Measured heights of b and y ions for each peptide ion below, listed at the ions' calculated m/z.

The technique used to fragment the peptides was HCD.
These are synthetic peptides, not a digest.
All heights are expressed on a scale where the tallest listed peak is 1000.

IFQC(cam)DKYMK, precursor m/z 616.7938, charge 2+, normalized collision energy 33
```
mass=147.113 | i=661 | label=y1
mass=261.160 | i=365 | label=b2
mass=278.153 | i=284 | label=y2
mass=389.218 | i=117 | label=b3
mass=441.217 | i=224 | label=y3
mass=486.717 | i=149 | label=y7^2
mass=560.252 | i=1000 | label=y8^2
mass=569.312 | i=329 | label=y4
mass=664.276 | i=55 | label=b5
mass=684.339 | i=218 | label=y5
mass=792.371 | i=63 | label=b6
mass=844.369 | i=873 | label=y6
mass=972.428 | i=668 | label=y7
mass=1086.475 | i=69 | label=b8
mass=1119.496 | i=381 | label=y8
```

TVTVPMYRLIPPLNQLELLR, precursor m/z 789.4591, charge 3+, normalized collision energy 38
```
mass=175.119 | i=611 | label=y1
mass=201.123 | i=835 | label=b2
mass=288.203 | i=54 | label=y2
mass=302.171 | i=250 | label=b3
mass=401.239 | i=35 | label=b4
mass=401.287 | i=154 | label=y3
mass=596.856 | i=359 | label=y10^2
mass=643.414 | i=39 | label=y5
mass=771.472 | i=42 | label=y6
mass=869.522 | i=54 | label=y14^2
mass=885.515 | i=166 | label=y7
mass=948.497 | i=97 | label=b8
mass=983.569 | i=1000 | label=y16^2
mass=998.599 | i=58 | label=y8
mass=1033.103 | i=92 | label=y17^2
mass=1061.581 | i=145 | label=b9
mass=1083.627 | i=478 | label=y18^2
mass=1095.652 | i=183 | label=y9
mass=1174.665 | i=52 | label=b10
mass=1192.705 | i=624 | label=y10
```

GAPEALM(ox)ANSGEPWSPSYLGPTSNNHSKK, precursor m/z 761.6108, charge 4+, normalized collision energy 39
```
mass=129.066 | i=159 | label=b2
mass=147.113 | i=169 | label=y1
mass=226.119 | i=189 | label=b3
mass=250.153 | i=20 | label=y4^2
mass=275.208 | i=167 | label=y2
mass=355.161 | i=177 | label=b4
mass=362.240 | i=300 | label=y3
mass=426.198 | i=278 | label=b5
mass=449.233 | i=41 | label=y12^3
mass=458.236 | i=34 | label=y8^2
mass=499.299 | i=290 | label=y4
mass=506.762 | i=248 | label=y9^2
mass=535.273 | i=469 | label=y10^2
mass=539.282 | i=160 | label=b6
mass=591.815 | i=94 | label=y11^2
mass=613.342 | i=170 | label=y5
mass=673.347 | i=109 | label=y12^2
mass=686.318 | i=112 | label=b7
mass=716.863 | i=94 | label=y13^2
mass=727.385 | i=139 | label=y6
mass=765.389 | i=324 | label=y14^2
mass=808.905 | i=154 | label=y15^2
mass=814.417 | i=290 | label=y7
mass=901.945 | i=39 | label=y16^2
mass=915.464 | i=186 | label=y8
mass=950.471 | i=86 | label=y17^2
mass=1012.517 | i=558 | label=y9
mass=1069.538 | i=1000 | label=y10
mass=1144.494 | i=47 | label=b12
mass=1182.623 | i=340 | label=y11
mass=1345.686 | i=71 | label=y12
mass=1432.718 | i=82 | label=y13
mass=1529.771 | i=192 | label=y14
mass=1616.803 | i=64 | label=y15
```

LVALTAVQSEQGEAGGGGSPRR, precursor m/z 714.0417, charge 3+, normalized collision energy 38
```
mass=175.119 | i=402 | label=y1
mass=213.160 | i=989 | label=b2
mass=284.197 | i=633 | label=b3
mass=407.718 | i=100 | label=y9^2
mass=564.779 | i=178 | label=y12^2
mass=629.300 | i=114 | label=y13^2
mass=672.816 | i=278 | label=y14^2
mass=736.845 | i=335 | label=y15^2
mass=743.391 | i=128 | label=y8
mass=786.380 | i=436 | label=y16^2
mass=814.428 | i=120 | label=y9
mass=821.898 | i=525 | label=y17^2
mass=872.422 | i=869 | label=y18^2
mass=928.964 | i=336 | label=y19^2
mass=964.483 | i=1000 | label=y20^2
mass=1000.492 | i=129 | label=y11
```